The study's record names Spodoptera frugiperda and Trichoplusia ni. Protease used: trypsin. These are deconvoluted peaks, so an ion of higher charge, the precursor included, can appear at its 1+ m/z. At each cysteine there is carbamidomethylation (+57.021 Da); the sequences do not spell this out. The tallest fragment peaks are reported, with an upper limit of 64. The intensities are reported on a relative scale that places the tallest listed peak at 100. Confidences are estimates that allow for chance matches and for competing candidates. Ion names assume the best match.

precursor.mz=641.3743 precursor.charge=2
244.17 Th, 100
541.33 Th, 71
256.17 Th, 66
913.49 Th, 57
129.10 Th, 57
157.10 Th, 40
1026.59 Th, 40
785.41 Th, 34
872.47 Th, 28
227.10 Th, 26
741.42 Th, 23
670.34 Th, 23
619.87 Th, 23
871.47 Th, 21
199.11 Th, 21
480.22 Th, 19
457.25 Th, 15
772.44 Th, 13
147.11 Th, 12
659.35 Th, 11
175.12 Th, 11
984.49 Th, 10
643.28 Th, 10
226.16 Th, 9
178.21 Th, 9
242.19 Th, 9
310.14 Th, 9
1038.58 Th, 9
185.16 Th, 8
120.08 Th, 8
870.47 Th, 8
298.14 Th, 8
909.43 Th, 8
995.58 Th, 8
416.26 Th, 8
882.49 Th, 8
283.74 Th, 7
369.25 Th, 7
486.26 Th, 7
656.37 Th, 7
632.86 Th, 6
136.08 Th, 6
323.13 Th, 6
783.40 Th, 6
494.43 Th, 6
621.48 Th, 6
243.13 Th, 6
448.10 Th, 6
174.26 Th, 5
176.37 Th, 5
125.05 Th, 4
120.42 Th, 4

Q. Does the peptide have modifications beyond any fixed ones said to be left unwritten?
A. Yes, it has carbamylation on the N-terminus.

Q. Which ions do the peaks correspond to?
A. 147.11 y1 | 244.17 y2 | 541.33 y5 | 656.37 y6 | 785.41 y7 | 913.49 y8 | 457.25 y8++ | 1026.59 y9 | 157.10 b1 | 256.17 b2 | 369.25 b3 | 741.42 b6 | 1038.58 b9 | 226.16 y2-H2O | 129.10 a1 | 632.86 precursor-NH3++ | 242.19 int. IK

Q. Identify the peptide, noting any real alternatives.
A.
* [+43.0058]-IVIKEDPSLPK | 85%

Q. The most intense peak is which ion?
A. The identity of the m/z 244.17 peak is y2: the last 2 residues (PK), charge 1+.

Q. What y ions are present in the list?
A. y1, y2, y5, y6, y7, y8 and y9.

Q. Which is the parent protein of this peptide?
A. Asparagine--tRNA ligase, cytoplasmic (LOC118274672, A0A2H1VNU9, Spodoptera frugiperda), residues 104 to 114 (other genes whose proteins hold it: 1).

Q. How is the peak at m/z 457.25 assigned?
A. Peak m/z 457.25 -> y8++: the last 8 residues (KEDPSLPK), charge 2+.